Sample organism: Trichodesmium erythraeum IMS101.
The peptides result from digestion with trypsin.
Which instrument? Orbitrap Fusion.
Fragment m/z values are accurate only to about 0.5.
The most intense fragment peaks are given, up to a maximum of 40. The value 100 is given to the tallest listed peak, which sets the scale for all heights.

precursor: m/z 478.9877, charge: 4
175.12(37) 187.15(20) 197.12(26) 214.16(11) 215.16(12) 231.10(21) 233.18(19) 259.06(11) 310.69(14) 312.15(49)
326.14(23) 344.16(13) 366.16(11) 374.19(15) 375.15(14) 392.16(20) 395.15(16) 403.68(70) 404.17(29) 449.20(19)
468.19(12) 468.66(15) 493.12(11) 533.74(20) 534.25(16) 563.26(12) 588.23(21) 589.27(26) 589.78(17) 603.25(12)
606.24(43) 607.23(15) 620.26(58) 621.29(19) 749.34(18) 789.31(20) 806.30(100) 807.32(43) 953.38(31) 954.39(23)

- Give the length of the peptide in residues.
  It contains 16 residues.

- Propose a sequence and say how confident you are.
  LTEFDLQLFGEGNHHR, probability 99%

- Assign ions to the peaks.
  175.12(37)[y1+] 187.15(20)[a2+] 197.12(26)[b2-H2O+] 214.16(11)[none] 215.16(12)[b2+] 231.10(21)[none] 233.18(19)[none] 259.06(11)[none] 310.69(14)[y5++] 312.15(49)[y2+]
326.14(23)[b3-H2O+] 344.16(13)[b3+] 366.16(11)[none] 374.19(15)[none] 375.15(14)[none] 392.16(20)[none] 395.15(16)[none] 403.68(70)[y7++] 404.17(29)[none] 449.20(19)[y3+]
468.19(12)[none] 468.66(15)[none] 493.12(11)[none] 533.74(20)[y9++] 534.25(16)[none] 563.26(12)[y4+] 588.23(21)[b5-H2O+] 589.27(26)[none] 589.78(17)[none] 603.25(12)[y5-NH3+]
606.24(43)[b5+] 607.23(15)[b5+ M+1] 620.26(58)[y5+] 621.29(19)[y5+ M+1] 749.34(18)[y6+] 789.31(20)[y7-NH3+] 806.30(100)[y7+] 807.32(43)[y7+ M+1] 953.38(31)[y8+] 954.39(23)[y8+ M+1]

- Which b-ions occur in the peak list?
  b2, b3 and b5.

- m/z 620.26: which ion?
  The annotation at m/z 620.26 is y5+, which stands for the last 5 residues (GNHHR), charge 1+.

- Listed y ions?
  y1, y2, y3, y4, y5, y6, y7, y8 and y9.